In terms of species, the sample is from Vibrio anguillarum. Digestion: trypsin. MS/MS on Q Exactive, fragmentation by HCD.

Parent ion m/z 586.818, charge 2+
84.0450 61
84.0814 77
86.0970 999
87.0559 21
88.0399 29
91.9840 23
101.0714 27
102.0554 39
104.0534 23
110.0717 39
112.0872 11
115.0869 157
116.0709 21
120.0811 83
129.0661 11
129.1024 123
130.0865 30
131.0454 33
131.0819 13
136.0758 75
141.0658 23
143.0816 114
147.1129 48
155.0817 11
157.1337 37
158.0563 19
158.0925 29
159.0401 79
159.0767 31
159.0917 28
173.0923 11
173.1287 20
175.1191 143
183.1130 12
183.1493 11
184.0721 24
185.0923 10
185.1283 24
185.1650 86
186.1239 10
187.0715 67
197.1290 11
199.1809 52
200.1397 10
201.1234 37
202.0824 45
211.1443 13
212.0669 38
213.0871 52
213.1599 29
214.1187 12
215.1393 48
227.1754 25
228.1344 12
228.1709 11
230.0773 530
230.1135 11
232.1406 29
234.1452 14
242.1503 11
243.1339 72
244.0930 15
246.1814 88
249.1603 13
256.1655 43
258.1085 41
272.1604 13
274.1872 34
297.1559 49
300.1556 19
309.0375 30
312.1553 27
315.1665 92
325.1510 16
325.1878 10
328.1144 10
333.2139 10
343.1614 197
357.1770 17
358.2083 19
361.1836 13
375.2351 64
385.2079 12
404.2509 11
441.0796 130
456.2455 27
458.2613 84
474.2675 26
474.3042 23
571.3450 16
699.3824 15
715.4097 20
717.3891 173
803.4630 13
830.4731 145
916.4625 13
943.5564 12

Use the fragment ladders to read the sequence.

The precursor's neutral mass is 1171.621 Da, given m/z 586.818 and charge 2+.

y ions read from the C-terminal end; the starting point is water plus a proton (19.018):
y1 175.1191: +156.1013 = R
y2 274.1872: +99.0681 = V
y3 375.2351: +101.0479 = T
y4 474.3042: +99.0691 = V
y6 717.3891: +243.0849 = a mass that would fit D + Q, or E + N, or G + W
y7 830.4731: +113.0840 = L/I
y8 943.5564: +113.0833 = L/I
Step from the final y ion to the whole peptide (MH+): 229.07 = a mass that would fit D + N

b ions read from the N-terminal end; the starting point is a proton (1.007):
b1 159.0401: +158.0328 = D with the terminal +43.01
b2 230.0773: +71.0372 = A
b3 343.1614: +113.0841 = L/I
b4 456.2455: +113.0841 = L/I

Combined: [+43.0058]-DALL<243.0849>VTVR. These steps give only the mass of each gap. Mass does not tell L from I, so L stands for either.

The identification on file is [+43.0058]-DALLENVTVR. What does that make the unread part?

243.0849 Da is EN, whose residues add up to 243.086.
The peptide's calculated mass is 1171.620 Da.

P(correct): 0.85
Matched peaks: 86.10 (L/I immonium), 230.08 (b2), 343.16 (b3), 717.39 (y6), 830.47 (y7), 175.12 (y1), 315.17 (a3), 159.04 (b1), 243.13 (LE internal), 375.24 (y3), 84.05 (E-H2O immonium), 199.18 (LL-CO internal), 215.14 (LE-CO internal), 202.08 (a2), 102.06 (E immonium), 212.07 (b2-H2O), 157.13 (AL-CO internal), 201.12 (VT internal), 274.19 (y2), 131.05 (a1), 158.09 (y1-NH3), 88.04 (D immonium), 456.25 (b4), 227.18 (LL internal), 185.13 (AL internal), 474.30 (y4), 87.06 (N immonium), 173.13 (VT-CO internal), 358.21 (y3-NH3), 357.18 (LEN internal), 325.15 (b3-H2O), 244.09 (EN internal), 699.38 (y6-H2O), 183.11 (VT-H2O internal), 214.12 (NV internal), 943.56 (y8), 112.09 (R-NH3 immonium), 186.12 (NV-CO internal)